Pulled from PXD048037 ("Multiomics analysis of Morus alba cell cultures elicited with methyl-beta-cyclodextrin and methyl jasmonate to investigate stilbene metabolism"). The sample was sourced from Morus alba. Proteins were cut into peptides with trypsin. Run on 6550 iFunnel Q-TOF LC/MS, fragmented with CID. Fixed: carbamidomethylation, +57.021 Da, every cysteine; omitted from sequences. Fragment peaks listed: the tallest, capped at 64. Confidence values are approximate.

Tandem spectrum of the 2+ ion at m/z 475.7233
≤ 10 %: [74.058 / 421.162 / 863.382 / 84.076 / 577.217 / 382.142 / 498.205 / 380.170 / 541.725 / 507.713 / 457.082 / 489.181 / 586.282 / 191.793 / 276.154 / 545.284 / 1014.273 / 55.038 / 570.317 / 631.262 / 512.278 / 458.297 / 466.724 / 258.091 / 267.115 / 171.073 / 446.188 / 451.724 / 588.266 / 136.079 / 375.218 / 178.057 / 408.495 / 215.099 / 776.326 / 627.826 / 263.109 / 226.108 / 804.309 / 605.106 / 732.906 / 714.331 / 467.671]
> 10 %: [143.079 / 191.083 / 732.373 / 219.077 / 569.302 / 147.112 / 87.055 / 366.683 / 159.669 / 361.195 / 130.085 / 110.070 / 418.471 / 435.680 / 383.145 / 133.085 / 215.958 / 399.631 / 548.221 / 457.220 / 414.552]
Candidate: SMYGHVEK
Estimated confidence: 99%
Runners-up: n/a
Modifications: none; Elemental formula: C41H63N11O13S; Error: -0.7 ppm; Explained intensity: 46%; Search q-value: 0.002; Source protein: NAD(P)H dehydrogenase (quinone) (L484_002936, W9SHP8); Protein positions: 11-18; Measured neutral mass: 949.432 Da; Specificity: one end was not made by the enzyme
Fragment matches: 110.070: immonium H, 130.085: y1-NH3, 147.112: y1, 191.083: a2, 219.077: b2, 276.154: y2, 366.683: y6++, 375.218: y3, 382.142: b3, 421.162: b4-H2O, 457.220: internal YGHV, 466.724: parent-H2O++, 512.278: y4, 569.302: y5, 732.373: y6